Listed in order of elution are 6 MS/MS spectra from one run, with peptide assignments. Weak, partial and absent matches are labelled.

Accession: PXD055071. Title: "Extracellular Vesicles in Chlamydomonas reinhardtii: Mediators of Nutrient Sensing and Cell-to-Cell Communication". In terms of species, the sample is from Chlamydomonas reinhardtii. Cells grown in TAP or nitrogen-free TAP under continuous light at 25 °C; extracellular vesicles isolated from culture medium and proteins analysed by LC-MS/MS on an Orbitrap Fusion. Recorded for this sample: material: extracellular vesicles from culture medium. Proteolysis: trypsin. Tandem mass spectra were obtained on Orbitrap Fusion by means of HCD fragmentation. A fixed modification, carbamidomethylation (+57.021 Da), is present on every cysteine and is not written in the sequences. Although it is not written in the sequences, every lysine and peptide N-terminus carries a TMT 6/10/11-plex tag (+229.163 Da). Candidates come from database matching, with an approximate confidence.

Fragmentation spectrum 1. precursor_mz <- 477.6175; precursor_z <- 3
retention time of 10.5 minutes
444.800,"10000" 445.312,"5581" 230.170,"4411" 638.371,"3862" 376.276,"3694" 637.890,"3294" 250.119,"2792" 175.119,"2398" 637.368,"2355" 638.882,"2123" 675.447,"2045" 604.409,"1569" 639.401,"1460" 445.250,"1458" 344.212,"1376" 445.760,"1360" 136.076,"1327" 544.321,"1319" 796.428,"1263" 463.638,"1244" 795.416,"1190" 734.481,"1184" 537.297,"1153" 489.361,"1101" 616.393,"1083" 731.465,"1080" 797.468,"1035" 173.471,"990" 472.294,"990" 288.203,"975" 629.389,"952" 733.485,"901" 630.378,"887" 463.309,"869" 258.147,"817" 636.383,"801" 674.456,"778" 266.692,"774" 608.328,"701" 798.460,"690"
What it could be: {"NPETLDRK": "possible"}
Peak annotations: 230.170 cleaved tag; 376.276 y1; 344.212 b1; 544.321 y7^2; 629.389 y3-H2O; 630.378 y3-NH3; 266.692 y2^2

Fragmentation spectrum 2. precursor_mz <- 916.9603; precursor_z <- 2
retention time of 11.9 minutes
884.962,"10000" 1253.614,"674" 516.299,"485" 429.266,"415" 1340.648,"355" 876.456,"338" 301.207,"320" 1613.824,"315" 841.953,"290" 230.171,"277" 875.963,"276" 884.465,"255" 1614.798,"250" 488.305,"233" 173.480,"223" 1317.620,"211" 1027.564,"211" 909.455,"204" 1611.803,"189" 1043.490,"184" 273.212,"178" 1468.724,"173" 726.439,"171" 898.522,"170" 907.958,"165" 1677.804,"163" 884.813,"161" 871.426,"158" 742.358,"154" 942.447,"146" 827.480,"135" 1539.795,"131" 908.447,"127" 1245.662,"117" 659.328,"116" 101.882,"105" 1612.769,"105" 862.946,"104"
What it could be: {"AQSPLTAEM(+15.99)AGAGGGGGR": "probable"}
Intensity explained: 76%
Stretches of unproven order: P4-L5, A10-R18
Peak annotations: 884.962 p-CH4SO^2; 516.299 b3; 429.266 b2; 301.207 b1; 230.171 cleaved tag; 488.305 a3; 1317.620 y15; 1027.564 b8; 1043.490 y13-CH4SO; 273.212 a1; 1468.724 y17-CH4SO; 726.439 b5; 898.522 b7; 907.958 p-H2O^2; 742.358 y10-CH4SO; 942.447 y12-CH4SO; 827.480 b6; 908.447 p-NH3^2; 659.328 y9

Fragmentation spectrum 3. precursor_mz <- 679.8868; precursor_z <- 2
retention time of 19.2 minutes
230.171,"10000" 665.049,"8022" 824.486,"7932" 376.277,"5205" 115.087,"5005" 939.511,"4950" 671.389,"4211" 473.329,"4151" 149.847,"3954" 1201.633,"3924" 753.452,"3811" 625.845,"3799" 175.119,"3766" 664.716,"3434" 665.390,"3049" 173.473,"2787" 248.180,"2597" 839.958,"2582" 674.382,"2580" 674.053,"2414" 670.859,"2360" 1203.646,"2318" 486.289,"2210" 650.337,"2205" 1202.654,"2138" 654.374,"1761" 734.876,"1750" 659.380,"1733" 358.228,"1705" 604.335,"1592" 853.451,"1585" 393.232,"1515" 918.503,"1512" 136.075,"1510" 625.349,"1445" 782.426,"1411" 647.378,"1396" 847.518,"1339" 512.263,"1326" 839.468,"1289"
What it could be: {"YIIIDEAHR": "probable"}
Intensity explained: 17%
Stretches of unproven order: I3-D5, E6-H8
Peak annotations: 230.171 cleaved tag; 175.119 y1; 853.451 y7; 393.232 b1; 136.075 immonium Y; 847.518 b5; 512.263 y4

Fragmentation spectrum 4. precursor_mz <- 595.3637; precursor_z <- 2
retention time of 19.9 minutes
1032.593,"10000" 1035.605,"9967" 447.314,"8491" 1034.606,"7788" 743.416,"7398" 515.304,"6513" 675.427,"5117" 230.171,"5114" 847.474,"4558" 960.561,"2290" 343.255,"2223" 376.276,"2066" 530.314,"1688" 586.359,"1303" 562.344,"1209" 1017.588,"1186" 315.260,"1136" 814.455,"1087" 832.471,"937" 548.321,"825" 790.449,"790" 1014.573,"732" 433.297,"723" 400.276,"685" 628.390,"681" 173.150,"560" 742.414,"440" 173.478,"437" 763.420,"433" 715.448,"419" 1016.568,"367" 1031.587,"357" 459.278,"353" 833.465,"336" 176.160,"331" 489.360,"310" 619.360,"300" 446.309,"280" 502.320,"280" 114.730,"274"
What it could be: {"LGDLDAK": "probable"}
Intensity explained: 54%
Stretches of unproven order: none
Peak annotations: 447.314 y2; 743.416 b5; 515.304 b3; 675.427 y4; 230.171 cleaved tag; 847.474 y6; 343.255 b1; 376.276 y1; 586.359 p-H2O^2; 562.344 y3; 315.260 a1; 814.455 b6; 790.449 y5; 400.276 b2; 628.390 b4

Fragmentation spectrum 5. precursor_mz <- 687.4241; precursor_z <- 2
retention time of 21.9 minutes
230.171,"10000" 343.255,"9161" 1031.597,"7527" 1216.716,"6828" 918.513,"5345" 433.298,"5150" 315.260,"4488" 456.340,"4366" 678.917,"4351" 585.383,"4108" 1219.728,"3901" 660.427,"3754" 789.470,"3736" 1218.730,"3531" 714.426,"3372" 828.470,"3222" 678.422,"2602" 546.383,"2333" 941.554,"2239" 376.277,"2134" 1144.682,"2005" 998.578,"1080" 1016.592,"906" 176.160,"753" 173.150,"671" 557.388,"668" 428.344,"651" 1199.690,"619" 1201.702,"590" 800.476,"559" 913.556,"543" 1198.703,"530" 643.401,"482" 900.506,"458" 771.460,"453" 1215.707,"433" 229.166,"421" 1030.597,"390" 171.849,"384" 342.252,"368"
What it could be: {"IIEENLGK": "confident"}
Intensity explained: 79%
Stretches of unproven order: none
Peak annotations: 230.171 cleaved tag; 343.255 b1; 1031.597 y7; 918.513 y6; 433.298 y2; 315.260 a1; 456.340 b2; 678.917 p-NH3^2; 585.383 b3; 660.427 y4; 789.470 y5; 714.426 b4; 828.470 b5; 678.422 p-H2O^2; 546.383 y3; 941.554 b6; 376.277 y1; 998.578 b7; 557.388 a3; 428.344 a2; 800.476 a5; 913.556 a6; 643.401 y4-NH3; 900.506 y6-H2O; 771.460 y5-H2O

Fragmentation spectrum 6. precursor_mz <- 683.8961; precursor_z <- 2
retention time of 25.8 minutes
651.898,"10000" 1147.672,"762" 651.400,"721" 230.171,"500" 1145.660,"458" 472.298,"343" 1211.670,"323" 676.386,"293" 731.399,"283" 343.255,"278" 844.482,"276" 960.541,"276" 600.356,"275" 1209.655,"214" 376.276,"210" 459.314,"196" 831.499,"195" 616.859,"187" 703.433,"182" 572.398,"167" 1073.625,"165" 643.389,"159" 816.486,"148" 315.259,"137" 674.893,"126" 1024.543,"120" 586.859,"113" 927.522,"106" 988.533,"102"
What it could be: {"LEQMLM(+15.99)K": "probable"}
Intensity explained: 79%
Stretches of unproven order: none
Peak annotations: 651.898 p-CH4SO^2; 230.171 cleaved tag; 472.298 b2; 731.399 b4; 343.255 b1; 844.482 b5; 960.541 y6-CH4SO; 600.356 b3; 376.276 y1; 459.314 y2-CH4SO; 831.499 y5-CH4SO; 572.398 y3-CH4SO; 816.486 a5; 315.259 a1; 674.893 p-H2O^2; 1024.543 y6; 927.522 b6-CH4SO